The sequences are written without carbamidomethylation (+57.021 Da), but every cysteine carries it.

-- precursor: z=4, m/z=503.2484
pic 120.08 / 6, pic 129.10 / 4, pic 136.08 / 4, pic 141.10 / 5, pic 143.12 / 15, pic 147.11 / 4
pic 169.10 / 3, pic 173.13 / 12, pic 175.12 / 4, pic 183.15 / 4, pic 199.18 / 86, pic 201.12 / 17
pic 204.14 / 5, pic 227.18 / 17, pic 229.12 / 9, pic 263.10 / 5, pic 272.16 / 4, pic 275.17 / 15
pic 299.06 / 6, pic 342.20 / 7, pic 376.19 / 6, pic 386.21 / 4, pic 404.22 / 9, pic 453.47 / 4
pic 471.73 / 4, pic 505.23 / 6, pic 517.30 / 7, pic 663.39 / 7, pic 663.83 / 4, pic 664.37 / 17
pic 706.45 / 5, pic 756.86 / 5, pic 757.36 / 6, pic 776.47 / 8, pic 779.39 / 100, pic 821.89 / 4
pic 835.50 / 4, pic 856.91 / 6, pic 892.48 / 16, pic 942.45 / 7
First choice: SLPAEWLDRPLCEHMR
ID confidence: 85%
Competing matches: none of these (confidence 15%)
Molecular formula: C87H136N26O25S2; Calculated monoisotopic mass: 2008.9611 Da; Explained intensity: 14%; Cleavages seen: 6 of 15; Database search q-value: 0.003; Neutral mass: 2008.964 Da; Residues whose order the peaks leave open: S1-L2, A4-E5, L7-R9, P10-M15
Fragment matches: y1 at 175.12, y7 at 942.45, y7^2 at 471.73, y10^2 at 663.83, y11^2 at 756.86, y13^2 at 856.91, b2 at 201.12, a2 at 173.13, y11^2 isotope at 757.36

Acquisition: Sample conditions: organism: Gallus gallus; fraction: high-pH fraction 7. The sample was digested using trypsin. Acquisition: HCD on Q Exactive.